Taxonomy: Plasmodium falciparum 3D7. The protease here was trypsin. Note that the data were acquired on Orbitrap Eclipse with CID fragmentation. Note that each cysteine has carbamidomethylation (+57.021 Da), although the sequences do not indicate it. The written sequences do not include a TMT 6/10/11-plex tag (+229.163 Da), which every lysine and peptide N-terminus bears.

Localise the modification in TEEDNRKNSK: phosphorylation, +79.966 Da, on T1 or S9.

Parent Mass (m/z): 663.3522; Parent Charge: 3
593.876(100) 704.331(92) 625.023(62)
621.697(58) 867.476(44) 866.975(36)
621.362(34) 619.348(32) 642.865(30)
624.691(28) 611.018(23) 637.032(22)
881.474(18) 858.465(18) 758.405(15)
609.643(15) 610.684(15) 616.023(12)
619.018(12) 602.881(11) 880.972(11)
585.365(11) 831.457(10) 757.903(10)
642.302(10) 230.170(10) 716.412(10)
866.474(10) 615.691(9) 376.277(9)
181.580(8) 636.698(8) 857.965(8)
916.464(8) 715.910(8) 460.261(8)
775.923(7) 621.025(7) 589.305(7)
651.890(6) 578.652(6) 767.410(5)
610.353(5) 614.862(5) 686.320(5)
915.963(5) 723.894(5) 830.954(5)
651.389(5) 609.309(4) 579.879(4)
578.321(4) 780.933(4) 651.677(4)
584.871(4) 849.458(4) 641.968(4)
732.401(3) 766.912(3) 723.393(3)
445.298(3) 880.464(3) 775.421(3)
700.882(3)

For b2 at 460.261, y6++ at 642.865 and b4 at 704.331, S9 gives a match and placement on T1 gives none. S9 bears the modification, and the peptide is TEEDNRKNS[+79.9663]K.

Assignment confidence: 0.99
Peak assignments:
230.170 → whole tag
376.277 → y1
445.298 → y2-H3PO4
460.261 → b2
589.305 → b3
593.876 → y6-H3PO4++
642.865 → y6++
651.389 → y7-H3PO4++
651.890 → y7-H3PO4++ isotope
686.320 → b4-H2O
704.331 → b4
715.910 → y8-H3PO4++
716.412 → y8-H3PO4++ isotope
723.393 → b8++
723.894 → b8++ isotope
757.903 → b9-H3PO4++
758.405 → b9-H3PO4++ isotope